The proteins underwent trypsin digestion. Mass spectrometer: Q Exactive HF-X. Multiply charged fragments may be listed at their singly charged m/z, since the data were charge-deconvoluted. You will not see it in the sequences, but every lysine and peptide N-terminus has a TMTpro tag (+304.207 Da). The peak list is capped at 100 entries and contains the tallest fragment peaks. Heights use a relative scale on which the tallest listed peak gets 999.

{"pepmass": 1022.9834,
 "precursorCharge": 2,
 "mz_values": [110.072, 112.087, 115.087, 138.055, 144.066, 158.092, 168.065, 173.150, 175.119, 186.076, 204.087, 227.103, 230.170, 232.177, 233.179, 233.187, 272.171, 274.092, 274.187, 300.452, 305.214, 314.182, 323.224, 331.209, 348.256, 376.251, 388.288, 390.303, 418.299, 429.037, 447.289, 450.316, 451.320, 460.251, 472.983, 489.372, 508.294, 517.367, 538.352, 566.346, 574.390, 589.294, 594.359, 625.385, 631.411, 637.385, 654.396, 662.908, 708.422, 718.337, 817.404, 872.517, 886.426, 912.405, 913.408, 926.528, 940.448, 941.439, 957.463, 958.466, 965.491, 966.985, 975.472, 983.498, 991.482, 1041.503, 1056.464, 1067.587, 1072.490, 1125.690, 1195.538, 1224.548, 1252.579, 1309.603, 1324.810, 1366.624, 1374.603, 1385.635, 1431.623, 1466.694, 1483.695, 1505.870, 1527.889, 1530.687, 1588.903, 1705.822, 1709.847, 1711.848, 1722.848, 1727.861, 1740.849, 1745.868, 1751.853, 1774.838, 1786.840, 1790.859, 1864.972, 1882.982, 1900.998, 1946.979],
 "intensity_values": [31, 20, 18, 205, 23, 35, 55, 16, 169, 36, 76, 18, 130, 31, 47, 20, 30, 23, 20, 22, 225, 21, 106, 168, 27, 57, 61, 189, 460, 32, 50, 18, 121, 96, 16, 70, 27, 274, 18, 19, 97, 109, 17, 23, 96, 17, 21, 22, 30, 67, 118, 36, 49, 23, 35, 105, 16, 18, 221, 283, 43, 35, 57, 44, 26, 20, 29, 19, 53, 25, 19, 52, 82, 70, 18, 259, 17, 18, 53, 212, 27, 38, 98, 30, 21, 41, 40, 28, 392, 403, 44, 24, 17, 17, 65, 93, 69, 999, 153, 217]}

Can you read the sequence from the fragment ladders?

The precursor m/z of 1022.9834 at charge 2+ translates to a neutral mass of 2043.952 Da.

The y ions, taken from the C-terminus, build up from water plus a proton (19.018):
y1 175.119: +156.101 = R
y2 274.187: +99.068 = V
y3 331.209: +57.022 = G
y4 460.251: +129.042 = E
y5 589.294: +129.043 = E
y6 718.337: +129.043 = E
y7 817.404: +99.067 = V
Delta (MH+ - last y): 1227.56 = residues not identified by this step

b series read N-terminus first; origin at a proton (1.007):
b1 418.299: +417.292 = L/I with the terminal +304.21
b2 517.367: +99.068 = V
b3 574.390: +57.023 = G
b4 631.411: +57.021 = G

Between the cleavages of b 631.411 and y 817.404, by the precursor mass: 597.15 = residues not identified by this step

These steps get as far as LVGG[597.15]VEEEGVR, leaving the gaps open. Read L as L or I.

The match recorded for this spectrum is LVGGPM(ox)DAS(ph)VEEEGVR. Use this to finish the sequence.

PM(ox)DAS(ph) weighs 597.151, for the gap of 597.15.
The whole peptide comes to 2043.951 Da, against 2043.952 measured.

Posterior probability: 99%
Peak labels:
112.087 → R-17 immonium
158.092 → y1-17
175.119 → y1
274.187 → y2
305.214 → whole tag
314.182 → y3-17
331.209 → y3
390.303 → a1
418.299 → b1
460.251 → y4
489.372 → a2
517.367 → b2
574.390 → b3
589.294 → y5
631.411 → b4
718.337 → y6
817.404 → y7
886.426 → y8-98
926.528 → b7-64
957.463 → y9-98
1072.490 → y10-98